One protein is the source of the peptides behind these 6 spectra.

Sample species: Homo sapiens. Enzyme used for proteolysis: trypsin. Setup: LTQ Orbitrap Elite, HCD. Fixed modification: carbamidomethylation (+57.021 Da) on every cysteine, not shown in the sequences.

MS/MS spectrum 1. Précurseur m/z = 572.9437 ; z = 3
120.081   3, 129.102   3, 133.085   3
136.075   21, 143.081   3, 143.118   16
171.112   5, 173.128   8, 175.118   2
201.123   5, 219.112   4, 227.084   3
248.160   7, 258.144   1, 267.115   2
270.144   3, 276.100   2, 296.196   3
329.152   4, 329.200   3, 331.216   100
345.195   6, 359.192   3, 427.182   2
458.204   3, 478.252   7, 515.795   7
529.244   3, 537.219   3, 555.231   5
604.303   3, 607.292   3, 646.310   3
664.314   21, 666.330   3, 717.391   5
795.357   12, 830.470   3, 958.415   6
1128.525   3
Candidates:
1) AVSLSMGLYMGETETK - high
Peak identities: 248.160 [y2 +TK] | 478.252 [y4 +TE] | 607.292 [y5 +E] | 664.314 [y6 +G] | 795.357 [y7 +M] | 958.415 [y8 +Y] | 1128.525 [y10 +GL] | 171.112 [b2 +AV] | 258.144 [b3 +S] | 129.102 [y1-H2O] | 359.192 [y3-H2O] | 143.118 [a2] | 276.100 [internal SMG] | 136.075 [imm(Y)]

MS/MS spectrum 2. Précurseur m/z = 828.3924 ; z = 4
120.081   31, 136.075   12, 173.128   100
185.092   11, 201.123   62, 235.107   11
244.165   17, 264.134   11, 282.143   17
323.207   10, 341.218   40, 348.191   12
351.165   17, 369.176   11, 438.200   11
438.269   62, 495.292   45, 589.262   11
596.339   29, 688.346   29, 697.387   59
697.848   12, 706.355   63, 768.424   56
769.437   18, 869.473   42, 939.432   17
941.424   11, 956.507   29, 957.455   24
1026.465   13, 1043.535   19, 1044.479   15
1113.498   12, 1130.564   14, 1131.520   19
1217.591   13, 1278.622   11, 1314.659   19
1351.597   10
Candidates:
1) TVFSNGYSSPSMRPDVSSPPSSSSTATTGPPPK - high
Peak identities: 244.165 [y2 +PK] | 341.218 [y3 +P] | 438.269 [y4 +P] | 495.292 [y5 +G] | 596.339 [y6 +T] | 697.387 [y7 +T] | 768.424 [y8 +A] | 869.473 [y9 +T] | 956.507 [y10 +S] | 1043.535 [y11 +S] | 1130.564 [y12 +S] | 1217.591 [y13 +S] | 1314.659 [y14 +P] | 706.355 [y15++ +P] | 201.123 [b2 +TV] | 348.191 [b3 +F] | 323.207 [y3-H2O] | 697.848 [y15-NH3++] | 589.262 [b6-NH3] | 941.424 [b18-H2O++] | 173.128 [a2] | 185.092 [internal SP] | 235.107 [internal FS] | 264.134 [internal SPP-H2O] | 282.143 [internal SPP] | 369.176 [internal SSPP] | 120.081 [imm(F)] | 136.075 [imm(Y)]

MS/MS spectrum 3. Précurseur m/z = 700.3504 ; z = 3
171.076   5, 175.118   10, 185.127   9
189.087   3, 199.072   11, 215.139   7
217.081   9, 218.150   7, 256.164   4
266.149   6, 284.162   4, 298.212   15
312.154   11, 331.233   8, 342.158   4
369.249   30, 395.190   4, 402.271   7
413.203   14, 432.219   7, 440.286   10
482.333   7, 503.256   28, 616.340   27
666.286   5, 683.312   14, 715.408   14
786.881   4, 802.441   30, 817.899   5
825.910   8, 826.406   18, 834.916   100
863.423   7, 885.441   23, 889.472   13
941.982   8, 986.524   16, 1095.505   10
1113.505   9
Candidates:
1) ESLTPGREENPSSVLAQER - high
Peak identities: 175.118 [y1 +R] | 432.219 [y3 +QE] | 503.256 [y4 +A] | 616.340 [y5 +L] | 715.408 [y6 +V] | 802.441 [y7 +S] | 889.472 [y8 +S] | 986.524 [y9 +P] | 834.916 [y15++] | 885.441 [y16++ +T] | 941.982 [y17++ +L] | 217.081 [b2 +ES] | 1113.505 [b10] | 826.406 [y15-NH3++] | 199.072 [b2-H2O] | 312.154 [b3-H2O] | 413.203 [b4-H2O] | 1095.505 [b10-H2O] | 189.087 [a2] | 185.127 [internal LA] | 215.139 [internal LT] | 683.312 [internal PGREEN]

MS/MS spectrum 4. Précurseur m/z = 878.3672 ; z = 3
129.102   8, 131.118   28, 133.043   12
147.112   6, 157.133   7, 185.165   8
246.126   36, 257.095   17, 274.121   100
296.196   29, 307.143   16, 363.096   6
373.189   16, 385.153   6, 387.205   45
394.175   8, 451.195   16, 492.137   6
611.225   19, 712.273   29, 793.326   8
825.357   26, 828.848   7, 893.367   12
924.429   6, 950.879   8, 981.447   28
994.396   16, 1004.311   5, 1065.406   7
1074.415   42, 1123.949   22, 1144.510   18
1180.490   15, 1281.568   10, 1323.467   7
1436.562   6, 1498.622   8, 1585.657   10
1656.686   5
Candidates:
1) LCLVCSDEASGCHYGVLTCGSCK - high
Peak identities: 147.112 [y1 +K] | 307.143 [y2 +C] | 394.175 [y3 +S] | 451.195 [y4 +G] | 611.225 [y5 +C] | 712.273 [y6 +T] | 825.357 [y7 +L] | 924.429 [y8 +V] | 981.447 [y9 +G] | 1144.510 [y10 +Y] | 1281.568 [y11 +H] | 1498.622 [y13 +GC] | 1585.657 [y14 +S] | 793.326 [y14++] | 1656.686 [y15 +A] | 828.848 [y15++] | 893.367 [y16++ +E] | 950.879 [y17++ +D] | 994.396 [y18++ +S] | 1074.415 [y19++ +C] | 1123.949 [y20++ +V] | 1180.490 [y21++ +L] | 274.121 [b2 +LC] | 387.205 [b3 +L] | 129.102 [y1-H2O] | 1065.406 [y19-H2O++] | 246.126 [a2] | 363.096 [internal CSD] | 373.189 [internal CLV] | 492.137 [internal CSDE] | 133.043 [imm(C(cam))]

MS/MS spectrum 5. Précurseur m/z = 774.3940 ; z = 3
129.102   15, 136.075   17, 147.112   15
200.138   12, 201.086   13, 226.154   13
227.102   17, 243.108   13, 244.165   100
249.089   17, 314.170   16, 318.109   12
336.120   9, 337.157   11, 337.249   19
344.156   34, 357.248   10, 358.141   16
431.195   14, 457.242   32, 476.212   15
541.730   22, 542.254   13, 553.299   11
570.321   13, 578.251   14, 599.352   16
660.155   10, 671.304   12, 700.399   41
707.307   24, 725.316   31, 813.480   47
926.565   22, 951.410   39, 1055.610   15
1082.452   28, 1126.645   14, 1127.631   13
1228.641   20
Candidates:
1) TM[+15.9949]SIEFPEMLAEIITNQIPK - high
Peak identities: 147.112 [y1 +K] | 244.165 [y2 +P] | 357.248 [y3 +I] | 599.352 [y5 +NQ] | 700.399 [y6 +T] | 813.480 [y7 +I] | 926.565 [y8 +I] | 1055.610 [y9 +E] | 1126.645 [y10 +A] | 249.089 [b2 +TM[+15.9949]] | 336.120 [b3 +S] | 578.251 [b5 +IE] | 725.316 [b6 +F] | 951.410 [b8 +PE] | 1082.452 [b9 +M] | 129.102 [y1-H2O] | 226.154 [y2-H2O] | 318.109 [b3-H2O] | 431.195 [b4-H2O] | 707.307 [b6-H2O] | 201.086 [internal AE] | 227.102 [internal PE] | 243.108 [internal NQ] | 314.170 [internal LAE] | 344.156 [internal TNQ] | 358.141 [internal PEM] | 457.242 [internal ITNQ] | 671.304 [internal PEMLAE]

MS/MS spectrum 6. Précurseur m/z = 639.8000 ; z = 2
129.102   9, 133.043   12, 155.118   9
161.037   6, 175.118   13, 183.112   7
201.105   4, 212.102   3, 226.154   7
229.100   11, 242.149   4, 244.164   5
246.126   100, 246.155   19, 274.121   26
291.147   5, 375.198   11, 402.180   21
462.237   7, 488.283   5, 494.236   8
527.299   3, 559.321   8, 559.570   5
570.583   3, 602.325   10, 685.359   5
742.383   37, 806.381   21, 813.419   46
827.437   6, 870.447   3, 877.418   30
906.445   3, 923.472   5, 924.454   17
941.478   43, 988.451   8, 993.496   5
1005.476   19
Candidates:
1) CLQAGM[+15.9949]NLEAR - high
Peak identities: 175.118 [y1 +R] | 246.155 [y2 +A] | 375.198 [y3 +E] | 488.283 [y4 +L] | 602.325 [y5 +N] | 806.381 [y7 +GM[+15.9949]] | 877.418 [y8 +A] | 1005.476 [y9 +Q] | 274.121 [b2 +CL] | 402.180 [b3 +Q] | 685.359 [y6-CH4SO] | 742.383 [y7-CH4SO] | 813.419 [y8-CH4SO] | 941.478 [y9-CH4SO] | 988.451 [y9-NH3] | 494.236 [y9-H2O++] | 133.043 [a1] | 246.126 [a2] | 242.149 [internal LQ]

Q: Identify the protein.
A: Glucocorticoid receptor (NR3C1, P04150).

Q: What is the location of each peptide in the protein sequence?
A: ESLTPGREENPSSVLAQER (5-23), AVSLSMGLYMGETETK (81-96), TVFSNGYSSPSMRPDVSSPPSSSSTATTGPPPK (387-419), LCLVCSDEASGCHYGVLTCGSCK (420-442), CLQAGMNLEAR (481-491), TMSIEFPEMLAEIITNQIPK (744-763).

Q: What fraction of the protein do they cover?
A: 122 of 777 residues, which is 16%.